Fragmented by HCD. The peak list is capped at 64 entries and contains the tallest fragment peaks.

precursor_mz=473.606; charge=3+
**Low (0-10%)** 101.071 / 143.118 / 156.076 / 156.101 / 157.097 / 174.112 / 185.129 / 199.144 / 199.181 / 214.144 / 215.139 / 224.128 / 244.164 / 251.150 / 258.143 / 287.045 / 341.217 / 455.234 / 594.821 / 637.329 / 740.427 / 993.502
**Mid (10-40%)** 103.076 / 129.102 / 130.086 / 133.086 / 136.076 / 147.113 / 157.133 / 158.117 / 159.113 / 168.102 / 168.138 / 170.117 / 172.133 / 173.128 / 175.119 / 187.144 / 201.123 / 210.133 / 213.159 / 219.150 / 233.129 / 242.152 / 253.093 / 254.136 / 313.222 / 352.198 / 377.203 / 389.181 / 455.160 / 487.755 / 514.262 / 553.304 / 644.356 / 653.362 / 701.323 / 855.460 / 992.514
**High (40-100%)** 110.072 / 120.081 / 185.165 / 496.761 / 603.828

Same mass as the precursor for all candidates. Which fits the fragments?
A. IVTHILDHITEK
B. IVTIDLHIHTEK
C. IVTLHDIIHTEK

Option C. b and y ions matched: 7 for A, 9 for B and 11 for C.

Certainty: secure
Identified fragments: 185.165 is a2, 496.761 is y8 2+, 603.828 is y10 2+, 110.072 is H immonium, 213.159 is b2, 187.144 is int TL-CO, 129.102 is y1-H2O, 147.113 is y1, 653.362 is y11 2+, 855.460 is y7, 487.755 is y8-H2O 2+, 130.086 is y1-NH3, 514.262 is y4, 644.356 is y11-H2O 2+, 377.203 is y3, 992.514 is y8, 173.128 is int VT-CO, 352.198 is int TLH, 201.123 is int VT, 553.304 is y9 2+, 253.093 is int HD, 251.150 is int LH, 594.821 is y10-H2O 2+, 258.143 is y2-H2O, 740.427 is y6, 215.139 is int TL